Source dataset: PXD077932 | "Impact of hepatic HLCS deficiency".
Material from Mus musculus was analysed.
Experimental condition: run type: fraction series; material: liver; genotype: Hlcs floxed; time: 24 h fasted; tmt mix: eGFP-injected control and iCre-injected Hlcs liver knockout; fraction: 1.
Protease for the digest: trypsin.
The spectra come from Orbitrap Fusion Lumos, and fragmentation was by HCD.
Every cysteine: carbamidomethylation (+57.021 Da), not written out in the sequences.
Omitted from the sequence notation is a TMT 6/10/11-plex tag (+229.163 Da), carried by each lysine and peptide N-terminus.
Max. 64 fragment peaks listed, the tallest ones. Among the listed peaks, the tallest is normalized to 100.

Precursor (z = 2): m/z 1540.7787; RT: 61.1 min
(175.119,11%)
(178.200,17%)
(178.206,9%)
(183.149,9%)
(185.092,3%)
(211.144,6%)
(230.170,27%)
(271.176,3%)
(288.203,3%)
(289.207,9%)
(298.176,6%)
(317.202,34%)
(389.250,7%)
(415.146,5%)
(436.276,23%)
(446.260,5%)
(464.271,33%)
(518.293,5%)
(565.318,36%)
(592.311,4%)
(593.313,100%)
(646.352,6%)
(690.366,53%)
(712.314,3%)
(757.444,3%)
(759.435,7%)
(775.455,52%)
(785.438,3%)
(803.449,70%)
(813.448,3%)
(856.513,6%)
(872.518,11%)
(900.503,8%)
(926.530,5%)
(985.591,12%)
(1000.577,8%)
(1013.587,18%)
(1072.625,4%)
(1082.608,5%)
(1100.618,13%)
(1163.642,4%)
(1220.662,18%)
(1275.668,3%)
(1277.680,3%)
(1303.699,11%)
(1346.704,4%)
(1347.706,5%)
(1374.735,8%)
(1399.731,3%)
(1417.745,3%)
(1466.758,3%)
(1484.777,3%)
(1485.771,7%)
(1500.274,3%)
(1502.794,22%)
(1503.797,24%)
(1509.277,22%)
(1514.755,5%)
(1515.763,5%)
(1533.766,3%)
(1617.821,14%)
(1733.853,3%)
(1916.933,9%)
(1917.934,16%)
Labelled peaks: 175.119: y1, 288.203: y2, 389.250: y3, 518.293: y4, 646.352: y5, 759.435: y6, 872.518: y7, 1000.577: y8, 1163.642: y9, 1220.662: y10, 317.202: b1, 464.271: b2, 593.313: b3, 690.366: b4, 803.449: b5, 900.503: b6, 1013.587: b7, 1100.618: b8, 1399.731: b11, 1514.755: b12, 271.176: y2-NH3, 1303.699: y11-CH4SO, 1374.735: y12-CH4SO, 1502.794: y13-CH4SO, 1617.821: y14-CH4SO, 1916.933: y17-CH4SO, 446.260: b2-H2O, 785.438: b5-H2O, 1082.608: b8-H2O, 289.207: a1, 436.276: a2, 565.318: a3, 775.455: a5, 985.591: a7, 1072.625: a8, 183.149: int(PL-CO), 185.092: int(SP), 211.144: int(PL), 298.176: int(PIS), 415.146: int(PSDD), 230.170: whole tag, 1503.797: y13-CH4SO isotope, 1515.763: b12 isotope, 1917.934: y17-CH4SO isotope
Candidates, best first:
#1 SFEPLPISPSDDQAM[Oxidation]GYQLLQETIR 99%
Mods: oxidation on M15
Precursor mass error: +1.7 ppm
Bonds covered: 20 of 24
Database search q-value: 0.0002
Protein match: N-fatty-acyl-amino acid synthase/hydrolase PM20D1 (Pm20d1, Q8C165)
Organism: Mus musculus
Stretches of unproven order: P9-D11, Q13-M15